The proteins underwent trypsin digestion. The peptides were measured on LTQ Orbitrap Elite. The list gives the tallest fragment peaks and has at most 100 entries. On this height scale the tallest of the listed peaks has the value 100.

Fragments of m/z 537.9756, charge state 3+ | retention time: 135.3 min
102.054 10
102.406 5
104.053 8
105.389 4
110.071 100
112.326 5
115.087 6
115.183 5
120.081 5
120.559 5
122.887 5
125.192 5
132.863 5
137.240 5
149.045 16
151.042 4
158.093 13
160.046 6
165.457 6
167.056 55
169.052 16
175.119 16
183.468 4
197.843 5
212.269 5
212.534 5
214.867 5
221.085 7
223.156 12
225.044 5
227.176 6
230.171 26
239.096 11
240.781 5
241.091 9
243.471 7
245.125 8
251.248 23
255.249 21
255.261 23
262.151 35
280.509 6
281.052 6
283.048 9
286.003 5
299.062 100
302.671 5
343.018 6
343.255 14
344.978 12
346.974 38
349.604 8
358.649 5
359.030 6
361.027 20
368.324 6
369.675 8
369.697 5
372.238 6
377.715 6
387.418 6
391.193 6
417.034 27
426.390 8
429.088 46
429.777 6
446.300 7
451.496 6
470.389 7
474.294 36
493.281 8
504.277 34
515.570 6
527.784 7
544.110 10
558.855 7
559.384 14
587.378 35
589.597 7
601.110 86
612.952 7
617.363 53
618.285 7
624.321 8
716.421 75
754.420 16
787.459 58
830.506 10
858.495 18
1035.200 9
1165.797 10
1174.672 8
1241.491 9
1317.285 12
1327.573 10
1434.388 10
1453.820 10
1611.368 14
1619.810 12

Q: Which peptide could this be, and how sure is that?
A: [TMT6plex]-IMIEAAHLIESR, probability 99%

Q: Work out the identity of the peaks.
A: 110.07 (imm(H)), 716.42 (b4), 787.46 (b5), 617.36 (y5), 474.29 (b2), 587.38 (b3), 262.15 (y2), 504.28 (y4), 230.17 (intact tag), 858.50 (b6), 175.12 (y1), 754.42 (y6), 343.26 (b1), 559.38 (a3), 158.09 (y1-NH3), 830.51 (a6), 102.05 (imm(E)), 104.05 (imm(M)), 245.13 (y2-NH3), 446.30 (a2), 391.19 (y3), 377.72 (y6++)

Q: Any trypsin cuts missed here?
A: Missed sites: 0.